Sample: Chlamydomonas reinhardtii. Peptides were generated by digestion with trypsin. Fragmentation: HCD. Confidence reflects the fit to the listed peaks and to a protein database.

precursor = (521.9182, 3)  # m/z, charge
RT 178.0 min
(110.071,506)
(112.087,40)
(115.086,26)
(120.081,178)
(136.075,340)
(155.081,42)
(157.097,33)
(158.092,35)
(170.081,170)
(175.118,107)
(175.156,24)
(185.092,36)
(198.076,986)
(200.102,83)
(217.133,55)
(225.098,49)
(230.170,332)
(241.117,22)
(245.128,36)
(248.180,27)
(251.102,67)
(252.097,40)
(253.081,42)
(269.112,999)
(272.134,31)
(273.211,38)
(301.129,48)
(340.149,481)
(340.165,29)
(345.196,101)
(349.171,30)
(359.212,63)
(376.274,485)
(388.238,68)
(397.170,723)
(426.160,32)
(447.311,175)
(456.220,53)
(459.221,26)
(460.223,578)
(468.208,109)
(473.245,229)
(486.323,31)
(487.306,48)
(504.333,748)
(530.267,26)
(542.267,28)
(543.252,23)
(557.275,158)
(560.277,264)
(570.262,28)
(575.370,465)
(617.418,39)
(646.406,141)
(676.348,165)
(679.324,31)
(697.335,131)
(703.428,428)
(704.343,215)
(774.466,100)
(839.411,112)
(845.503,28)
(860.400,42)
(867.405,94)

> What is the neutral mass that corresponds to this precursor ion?
Take the m/z, subtract 1.00728, multiply what remains by 3, and you get 1562.733 Da.

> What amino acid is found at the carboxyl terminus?
Arginine, i.e. R.

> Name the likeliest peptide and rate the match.
(tmt)-DDPFYHSPSNR
Confidence: 0.99
Competing matches: none

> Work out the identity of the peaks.
mz,ion
110.071,imm(H)
112.087,imm(R-NH3)
120.081,imm(F)
136.075,imm(Y)
158.092,y_1-NH3
175.118,y_1
230.170,tag ion
272.134,y_2-NH3
340.165,y_6-H2O^2
345.196,b_1
349.171,y_6^2
456.220,y_4-NH3
460.223,b_2
473.245,y_4
542.267,y_5-H2O
543.252,y_5-NH3
557.275,b_3
560.277,y_5
676.348,a_4
679.324,y_6-H2O
697.335,y_6
704.343,b_4
839.411,a_5
860.400,y_7
867.405,b_5

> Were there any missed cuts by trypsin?
No, none.

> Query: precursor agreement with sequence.
Computed m/z 521.9178, giving +0.7 ppm error.